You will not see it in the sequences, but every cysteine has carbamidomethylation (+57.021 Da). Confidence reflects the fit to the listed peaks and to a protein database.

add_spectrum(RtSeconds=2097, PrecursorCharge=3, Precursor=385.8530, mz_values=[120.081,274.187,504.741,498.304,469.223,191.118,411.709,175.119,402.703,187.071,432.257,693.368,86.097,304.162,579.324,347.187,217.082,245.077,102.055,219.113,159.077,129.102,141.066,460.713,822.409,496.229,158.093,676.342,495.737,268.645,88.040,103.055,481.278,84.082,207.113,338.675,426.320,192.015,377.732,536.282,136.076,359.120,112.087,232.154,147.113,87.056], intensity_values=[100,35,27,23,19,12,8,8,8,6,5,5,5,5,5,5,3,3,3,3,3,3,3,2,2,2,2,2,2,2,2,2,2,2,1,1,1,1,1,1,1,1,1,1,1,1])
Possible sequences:
- FADENFKER [99%]
Modified residues: none; Elemental formula: C51H74N14O17; Theoretical neutral mass: 1154.5356 Da; Error: +1.3 ppm; Bonds covered: 8 of 8; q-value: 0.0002; Neutral mass: 1154.537 Da; Order not shown by the fragments: none
Fragment ions:
84.082	immonium K-NH3
87.056	immonium N
88.040	immonium D
102.055	immonium E
112.087	immonium R-NH3
120.081	immonium F
158.093	y1-NH3+
159.077	internal AD-CO
175.119	y1+
187.071	internal AD
191.118	a2+
217.082	internal DE-CO
219.113	b2+
245.077	internal DE
304.162	y2+
338.675	y5-NH3++
347.187	y5++
359.120	internal DEN
402.703	y6-H2O++
411.709	y6++
432.257	y3+
460.713	y7-NH3++
469.223	y7++
495.737	y8-H2O++
496.229	y8-NH3++
504.741	y8++
579.324	y4+
676.342	y5-NH3+
693.368	y5+
822.409	y6+

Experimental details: The study covers Caenorhabditis briggsae and Pristionchus pacificus. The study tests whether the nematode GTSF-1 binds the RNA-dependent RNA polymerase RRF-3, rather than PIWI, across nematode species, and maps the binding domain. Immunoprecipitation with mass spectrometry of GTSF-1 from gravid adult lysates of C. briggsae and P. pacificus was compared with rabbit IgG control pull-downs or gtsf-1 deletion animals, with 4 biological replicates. Experimental condition: material: whole animals (gravid adults); genotype: wild type; treatment: IgG control (rabbit IgG); time: adult; extract: immunoprecipitation. The digesting enzyme was trypsin. Note that the data were acquired on Q Exactive Plus with HCD fragmentation.